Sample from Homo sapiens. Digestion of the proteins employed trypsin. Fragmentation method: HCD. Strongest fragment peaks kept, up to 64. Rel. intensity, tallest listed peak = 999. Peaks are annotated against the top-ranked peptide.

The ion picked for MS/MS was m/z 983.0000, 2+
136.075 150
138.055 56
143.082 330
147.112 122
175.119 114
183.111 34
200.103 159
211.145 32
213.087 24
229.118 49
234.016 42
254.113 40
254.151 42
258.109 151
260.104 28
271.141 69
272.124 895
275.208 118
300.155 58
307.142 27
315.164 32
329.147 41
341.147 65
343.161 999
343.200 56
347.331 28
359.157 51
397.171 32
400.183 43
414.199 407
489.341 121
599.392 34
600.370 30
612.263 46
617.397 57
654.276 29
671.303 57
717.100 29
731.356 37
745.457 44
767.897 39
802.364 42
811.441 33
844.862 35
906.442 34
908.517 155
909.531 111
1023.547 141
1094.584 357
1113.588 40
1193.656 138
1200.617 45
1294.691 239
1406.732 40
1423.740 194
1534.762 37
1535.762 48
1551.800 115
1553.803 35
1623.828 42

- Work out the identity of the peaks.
  343.16 b3+, 272.12 b2+, 414.20 b4+, 1094.58 y9+, 143.08 b1+, 1294.69 y11+, 1423.74 y12+, 200.10 internal AQ, 908.52 y7+, 258.11 internal QE, 136.08 imm Y, 1023.55 y8+, 1193.66 y10+, 147.11 y1+, 489.34 y4+, 275.21 y2+, 1551.80 y13+, 271.14 internal AAQ, 341.15 internal QET-H2O, 617.40 y5+, 671.30 b6+, 343.20 internal QTI, 359.16 internal QET, 1535.76 y13-NH3+ M+1, 745.46 y6+, 400.18 internal EAAQ, 329.15 internal AQE, 254.11 b2-H2O+, 1406.73 y12-NH3+, 767.90 y13-NH3++, 1534.76 y13-NH3+, 599.39 y5-H2O+, 315.16 a3+, 600.37 y5-NH3+, 654.28 b6-NH3+

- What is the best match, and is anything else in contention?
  {"[Carbamyl]-VEAAQETVADYQQTIKK": "99%"}

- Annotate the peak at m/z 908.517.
  The ion y7+ gives the peak at m/z 908.517; it corresponds to the last 7 residues (YQQTIKK), charge 1+.

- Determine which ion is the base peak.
  You are looking at b3+ at m/z 343.161, which corresponds to the first 3 residues (VEA), charge 1+.

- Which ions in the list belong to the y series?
  y1, y2, y4, y5, y6, y7, y8, y9, y10, y11, y12 and y13.

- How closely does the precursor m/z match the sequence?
  m/z calculated: 982.9998. Resulting error: +0.2 ppm.